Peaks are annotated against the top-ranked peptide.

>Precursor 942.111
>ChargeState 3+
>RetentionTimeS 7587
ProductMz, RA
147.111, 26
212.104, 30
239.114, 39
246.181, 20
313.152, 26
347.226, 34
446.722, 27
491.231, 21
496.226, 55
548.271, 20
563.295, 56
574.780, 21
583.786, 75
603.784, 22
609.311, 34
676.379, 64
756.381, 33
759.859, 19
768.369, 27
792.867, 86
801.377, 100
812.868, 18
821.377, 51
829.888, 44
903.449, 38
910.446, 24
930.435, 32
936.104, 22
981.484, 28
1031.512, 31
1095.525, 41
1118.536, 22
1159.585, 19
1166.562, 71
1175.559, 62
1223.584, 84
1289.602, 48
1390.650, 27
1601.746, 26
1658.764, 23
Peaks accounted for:
147.111: y1
246.181: y2
347.226: y3
496.226: y4
609.311: y5
756.381: y6
903.449: y7
1031.512: y8
1118.536: y9
1175.559: y10
1289.602: y11
1390.650: y12
1601.746: y14
801.377: y14++
1658.764: y15
829.888: y15++
239.114: b2
563.295: b6
676.379: b7
910.446: b9
981.484: b10
1095.525: b11
548.271: b11++
1166.562: b12
583.786: b12++
1223.584: b13
768.369: b16++
792.867: y14-NH3++
821.377: y15-NH3++
446.722: b9-H2O++
574.780: b12-H2O++
1159.585: b13-CH4SO
603.784: b13-NH3++
759.859: b16-NH3++
936.104: prec-H2O+++
212.104: int(PN)
313.152: int(PNT)
ID: HTGPGILSM(ox)ANAGPNTNGSQFFLC(mmts)TVK
ID confidence: 99%
Mods: oxidation on M9 and methylthio (MMTS) blocking on C24; Formula: C121H190N34O38S3; Backbone bonds with an ion: 20 of 26; Measured neutral mass: 2823.311 Da; Order not fixed by the main ion series: H1-T2, G3-I6, S8-M9, P14-N15

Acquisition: The sample originates from Heligmosomoides polygyrus bakeri. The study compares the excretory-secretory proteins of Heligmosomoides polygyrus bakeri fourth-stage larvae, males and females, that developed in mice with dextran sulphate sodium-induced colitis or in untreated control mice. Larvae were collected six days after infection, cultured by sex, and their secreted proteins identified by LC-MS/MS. Conditions of this sample: material: excretory-secretory products; time: L4 stage (6 days post infection). Cleavage enzyme: trypsin. Source instrument: LTQ Orbitrap Elite.